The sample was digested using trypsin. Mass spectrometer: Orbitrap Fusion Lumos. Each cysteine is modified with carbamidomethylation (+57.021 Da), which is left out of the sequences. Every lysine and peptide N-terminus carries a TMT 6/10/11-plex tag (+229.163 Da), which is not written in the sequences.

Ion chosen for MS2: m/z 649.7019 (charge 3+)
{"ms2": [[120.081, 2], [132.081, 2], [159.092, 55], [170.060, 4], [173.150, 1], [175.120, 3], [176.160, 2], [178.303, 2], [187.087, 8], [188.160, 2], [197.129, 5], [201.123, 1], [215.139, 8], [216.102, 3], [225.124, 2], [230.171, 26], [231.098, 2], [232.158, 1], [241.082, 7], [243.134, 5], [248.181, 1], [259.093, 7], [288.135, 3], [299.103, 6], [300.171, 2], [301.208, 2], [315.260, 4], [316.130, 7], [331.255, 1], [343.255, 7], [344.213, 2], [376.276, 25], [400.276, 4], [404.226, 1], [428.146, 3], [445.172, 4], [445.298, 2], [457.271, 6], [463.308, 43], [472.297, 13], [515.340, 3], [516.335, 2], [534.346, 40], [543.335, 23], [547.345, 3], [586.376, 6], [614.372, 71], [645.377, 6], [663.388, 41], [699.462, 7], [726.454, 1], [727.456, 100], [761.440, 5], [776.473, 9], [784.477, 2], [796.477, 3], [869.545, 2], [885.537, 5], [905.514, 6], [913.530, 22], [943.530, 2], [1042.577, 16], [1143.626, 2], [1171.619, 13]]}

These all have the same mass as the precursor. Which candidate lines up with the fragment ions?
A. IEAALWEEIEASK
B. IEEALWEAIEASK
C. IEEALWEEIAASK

Candidate A: IEAALWEEIEASK. Ion matches (b and y): 15 for A, 9 for B and 6 for C.

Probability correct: 0.99
Interpreted peaks:
mz,ion
159.092,imm W
215.139,int(EI-CO)
225.124,int(EI-H2O)
230.171,tag ion
231.098,int(EE-CO)
232.158,y2^2+
241.082,int(EE-H2O)
243.134,int(EI)
259.093,int(EE)
288.135,int(WE-CO)
300.171,int(LW)
315.260,a1
316.130,int(WE)
343.255,b1
376.276,y1
445.172,int(WEE)
445.298,y2-H2O
463.308,y2
472.297,b2
515.340,a3
516.335,y3-H2O
534.346,y3
543.335,b3
586.376,a4
614.372,b4
645.377,y4-H2O
663.388,y4
699.462,a5
727.456,b5
776.473,y5
885.537,a6
905.514,y6
913.530,b6
1042.577,b7
1143.626,a8
1171.619,b8